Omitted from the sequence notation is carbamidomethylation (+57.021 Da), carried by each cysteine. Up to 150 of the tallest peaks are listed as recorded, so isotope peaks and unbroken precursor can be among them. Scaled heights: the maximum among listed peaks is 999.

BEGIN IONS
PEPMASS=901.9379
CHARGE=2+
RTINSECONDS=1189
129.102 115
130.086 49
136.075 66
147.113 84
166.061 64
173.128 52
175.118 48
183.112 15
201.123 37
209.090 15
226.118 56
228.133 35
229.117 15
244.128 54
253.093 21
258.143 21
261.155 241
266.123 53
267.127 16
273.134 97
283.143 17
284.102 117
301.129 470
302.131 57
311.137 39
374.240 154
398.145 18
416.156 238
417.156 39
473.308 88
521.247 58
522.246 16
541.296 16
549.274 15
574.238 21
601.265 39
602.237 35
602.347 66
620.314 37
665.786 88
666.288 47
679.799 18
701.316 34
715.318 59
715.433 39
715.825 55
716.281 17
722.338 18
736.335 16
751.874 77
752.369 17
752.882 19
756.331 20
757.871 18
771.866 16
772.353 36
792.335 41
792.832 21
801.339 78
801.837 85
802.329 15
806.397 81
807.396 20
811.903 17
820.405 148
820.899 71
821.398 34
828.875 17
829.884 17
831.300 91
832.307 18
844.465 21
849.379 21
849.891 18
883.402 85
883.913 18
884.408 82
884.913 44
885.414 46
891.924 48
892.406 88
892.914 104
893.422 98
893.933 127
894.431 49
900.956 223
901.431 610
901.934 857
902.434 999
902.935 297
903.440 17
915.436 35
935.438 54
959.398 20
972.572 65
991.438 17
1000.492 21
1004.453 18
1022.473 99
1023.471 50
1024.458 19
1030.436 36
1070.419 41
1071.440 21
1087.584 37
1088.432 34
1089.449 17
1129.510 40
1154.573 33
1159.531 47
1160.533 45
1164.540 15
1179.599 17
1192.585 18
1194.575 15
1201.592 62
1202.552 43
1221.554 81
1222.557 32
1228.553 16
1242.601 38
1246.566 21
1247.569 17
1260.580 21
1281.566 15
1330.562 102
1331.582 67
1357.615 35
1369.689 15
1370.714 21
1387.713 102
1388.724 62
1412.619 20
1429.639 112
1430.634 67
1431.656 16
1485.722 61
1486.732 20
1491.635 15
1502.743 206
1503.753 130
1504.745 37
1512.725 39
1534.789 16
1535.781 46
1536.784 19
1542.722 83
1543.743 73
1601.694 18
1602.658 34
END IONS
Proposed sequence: YHDWNDKEIEVLNK
Match confidence: high, 99%
Modifications: none | Formula: C81H119N21O26 | Calculated monoisotopic mass: 1801.8635 Da | Intensity explained: 60% | Bonds covered: 13 of 13 | Protein match: Obg-like ATPase 1 (OLA1, Q9NTK5) | Taxon: Homo sapiens | Observed mass: 1801.861 Da | Order not fixed by the main ion series: none
Fragment annotation:
129.102	y1-H2O
130.086	y1-NH3
136.075	immonium Y
147.113	y1
201.123	int. EV-CO
228.133	int. LN
229.117	int. EV
244.128	y2-NH3
253.093	int. HD
258.143	int. KE
261.155	y2
273.134	a2
301.129	b2
302.131	b2 13C
374.240	y3
398.145	b3-H2O
416.156	b3
417.156	b3 13C
473.308	y4
574.238	a4
601.265	b9^2
602.237	b4
602.347	y5
665.786	b10^2
666.288	b10^2 13C
715.318	b11^2
715.433	y6
715.825	b11^2 13C
716.281	b5
751.874	y12^2
752.369	y12^2 13C
771.866	b12^2
811.903	y13-NH3^2
820.405	y13^2
820.899	y13^2 13C
821.398	y13^2 13C2
828.875	b13^2
831.300	b6
832.307	b6 13C
844.465	y7
901.934	p^2
902.434	p^2 13C
902.935	p^2 13C2
903.440	p^2 13C3
959.398	b7
972.572	y8
1070.419	b8-H2O
1087.584	y9
1088.432	b8
1330.562	b10
1369.689	y11-H2O
1370.714	y11-NH3
1387.713	y11
1388.724	y11 13C
1412.619	b11-NH3
1429.639	b11
1430.634	b11 13C
1485.722	y12-NH3
1486.732	y12-NH3 13C
1502.743	y12
1503.753	y12 13C
1504.745	y12 13C2
1542.722	b12

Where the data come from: Derived from Homo sapiens. Sample conditions: run type: fraction series; strain: Hep3B; material: cells; health: hepatocellular carcinoma; method: Q Exactive, data-dependent LC-MS/MS; fraction: fraction 24. Fragmented using HCD.